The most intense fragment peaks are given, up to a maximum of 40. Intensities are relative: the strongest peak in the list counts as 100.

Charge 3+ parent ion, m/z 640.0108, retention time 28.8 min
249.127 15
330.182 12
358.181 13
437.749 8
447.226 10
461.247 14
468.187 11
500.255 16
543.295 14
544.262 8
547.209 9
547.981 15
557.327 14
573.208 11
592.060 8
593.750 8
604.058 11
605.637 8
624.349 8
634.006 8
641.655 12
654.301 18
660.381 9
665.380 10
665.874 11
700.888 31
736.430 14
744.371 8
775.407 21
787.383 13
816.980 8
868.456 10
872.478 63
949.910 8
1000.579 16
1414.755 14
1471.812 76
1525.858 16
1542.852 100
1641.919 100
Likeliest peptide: EFVAAASELKPDSGVNRK - fairly high
Modified residues: none; Calculated mass: 1916.9956 Da; Precursor error: +7.8 ppm; Share of listed intensity explained: 66%; Bonds covered: 10 of 17; Neutral mass: 1917.011 Da
Assignments:
1641.919	y16
1542.852	y15
1471.812	y14
872.478	y8
700.888	y13++
775.407	y7
1000.579	y9
500.255	b5-H2O
249.127	a2
557.327	y10++
358.181	b3-H2O
787.383	b8-H2O
447.226	b4
665.380	y12++
660.381	y6
634.006	precursor-H2O+++

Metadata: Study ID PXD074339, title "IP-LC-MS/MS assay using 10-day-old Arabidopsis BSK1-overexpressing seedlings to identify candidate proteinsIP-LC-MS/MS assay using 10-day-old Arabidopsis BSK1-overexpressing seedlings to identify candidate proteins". Source species: Arabidopsis thaliana. The sample: material: seedlings; time: 10 days; extract: anti-GFP immunoprecipitation. The digesting enzyme was trypsin. Spectra were acquired by CID fragmentation; the instrument was timsTOF Pro.